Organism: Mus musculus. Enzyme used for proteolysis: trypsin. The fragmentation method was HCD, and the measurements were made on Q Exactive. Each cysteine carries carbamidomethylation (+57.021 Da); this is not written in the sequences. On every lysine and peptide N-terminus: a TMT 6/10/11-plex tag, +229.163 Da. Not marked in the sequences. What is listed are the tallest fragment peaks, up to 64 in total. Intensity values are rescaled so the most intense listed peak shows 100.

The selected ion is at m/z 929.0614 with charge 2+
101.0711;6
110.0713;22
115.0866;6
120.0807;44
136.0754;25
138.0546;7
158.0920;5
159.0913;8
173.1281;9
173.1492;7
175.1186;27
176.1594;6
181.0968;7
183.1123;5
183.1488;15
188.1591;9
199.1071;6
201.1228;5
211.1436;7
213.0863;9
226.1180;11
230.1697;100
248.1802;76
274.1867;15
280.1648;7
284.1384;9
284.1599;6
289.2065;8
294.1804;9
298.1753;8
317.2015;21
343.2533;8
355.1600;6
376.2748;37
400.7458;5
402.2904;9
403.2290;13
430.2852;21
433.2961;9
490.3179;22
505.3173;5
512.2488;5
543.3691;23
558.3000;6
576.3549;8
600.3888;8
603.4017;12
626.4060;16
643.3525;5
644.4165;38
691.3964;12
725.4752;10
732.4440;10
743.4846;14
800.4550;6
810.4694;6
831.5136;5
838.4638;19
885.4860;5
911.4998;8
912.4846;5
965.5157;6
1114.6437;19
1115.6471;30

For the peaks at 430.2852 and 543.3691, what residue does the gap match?
The gap amounts to 113.0839; the matching residue is leucine or isoleucine (L/I) at residue mass 113.0841.

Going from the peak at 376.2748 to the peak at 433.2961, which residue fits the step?
Observed 57.0213, residue mass 57.0215, matched to glycine (G).

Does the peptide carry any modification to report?
The answer is no.

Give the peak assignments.
376.2748 y1 | 433.2961 y2 | 490.3179 y3 | 603.4017 y4 | 732.4440 y5 | 831.5136 y6 | 1114.6437 y8 | 317.2015 b1 | 430.2852 b2 | 543.3691 b3 | 644.4165 b4 | 743.4846 b5 | 626.4060 b4-18 | 725.4752 b5-18 | 289.2065 a1 | 402.2904 a2 | 280.1648 internal TVP-18 | 298.1753 internal TVP | 512.2488 internal PWVE | 159.0913 imm W | 230.1697 cleaved tag

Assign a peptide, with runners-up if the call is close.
{"SILTVPWVELGGK": 0.99}

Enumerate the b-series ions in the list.
b1, b2, b3, b4 and b5.

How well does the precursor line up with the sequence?
The calculated m/z comes out at 929.0661, for an error of -5.1 ppm.